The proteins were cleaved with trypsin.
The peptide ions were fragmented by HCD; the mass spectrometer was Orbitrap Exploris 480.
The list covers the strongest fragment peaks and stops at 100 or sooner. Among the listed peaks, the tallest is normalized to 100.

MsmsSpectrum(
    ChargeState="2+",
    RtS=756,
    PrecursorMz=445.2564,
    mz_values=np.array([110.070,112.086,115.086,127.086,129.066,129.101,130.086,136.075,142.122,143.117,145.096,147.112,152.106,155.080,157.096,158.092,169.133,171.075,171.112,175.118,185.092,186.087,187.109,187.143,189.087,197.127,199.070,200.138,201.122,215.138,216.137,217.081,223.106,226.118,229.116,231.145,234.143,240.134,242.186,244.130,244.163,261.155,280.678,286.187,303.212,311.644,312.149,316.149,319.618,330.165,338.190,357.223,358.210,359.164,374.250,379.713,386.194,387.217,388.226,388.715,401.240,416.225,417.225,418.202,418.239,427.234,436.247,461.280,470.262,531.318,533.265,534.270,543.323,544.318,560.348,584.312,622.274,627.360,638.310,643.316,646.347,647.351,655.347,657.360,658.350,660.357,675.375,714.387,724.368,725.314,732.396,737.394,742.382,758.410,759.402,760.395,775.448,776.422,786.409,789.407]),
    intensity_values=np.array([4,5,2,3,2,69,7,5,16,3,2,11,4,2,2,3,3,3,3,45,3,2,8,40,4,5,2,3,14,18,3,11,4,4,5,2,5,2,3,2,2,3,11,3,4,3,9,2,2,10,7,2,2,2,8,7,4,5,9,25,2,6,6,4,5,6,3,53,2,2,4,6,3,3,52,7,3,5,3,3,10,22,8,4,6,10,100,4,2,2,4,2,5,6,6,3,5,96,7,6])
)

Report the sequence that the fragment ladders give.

The uncharged mass of the precursor at m/z 445.2564 (2+) is 888.498 Da.

Starting from water plus a proton (19.018), the y series reads from the C-terminus:
y1 175.118: +156.100 = R
y2 303.212: +128.094 = K
y3 374.250: +71.038 = A
y4 461.280: +87.030 = S
y5 560.348: +99.068 = V
y6 675.375: +115.027 = D
y7 776.422: +101.047 = T
Between the last y ion and the whole peptide (MH+): 113.08 = L/I

The b series goes from the N-terminus, and its starting value is a proton (1.007):
b2 215.138: +214.131 = a gap consistent with L/I + T
b3 330.165: +115.027 = D

Matched peptide: ITDVSAKR. Calculated mass: 888.503 Da. The mass differences alone cannot distinguish L from I.

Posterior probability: 0.99
Labelled peaks: imm. R-NH3 at 112.086, y1-NH3 at 158.092, y1 at 175.118, internal VS at 187.109, a2 at 187.143, internal TD-CO at 189.087, b2-H2O at 197.127, internal TD-H2O at 199.070, internal AK at 200.138, b2 at 215.138, internal TD at 217.081, y4²⁺ at 231.145, y5²⁺ at 280.678, y2-NH3 at 286.187, y2 at 303.212, internal TDV at 316.149, b3 at 330.165, y6²⁺ at 338.190, y3-NH3 at 357.223, y3 at 374.250, y7-H2O²⁺ at 379.713, y7²⁺ at 388.715, precursor-H2O²⁺ at 436.247, y4 at 461.280, y5-NH3 at 543.323, y5 at 560.348, y6-H2O at 657.360, y6-NH3 at 658.350, y6 at 675.375, y7-H2O at 758.410, y7-NH3 at 759.402, y7 at 776.422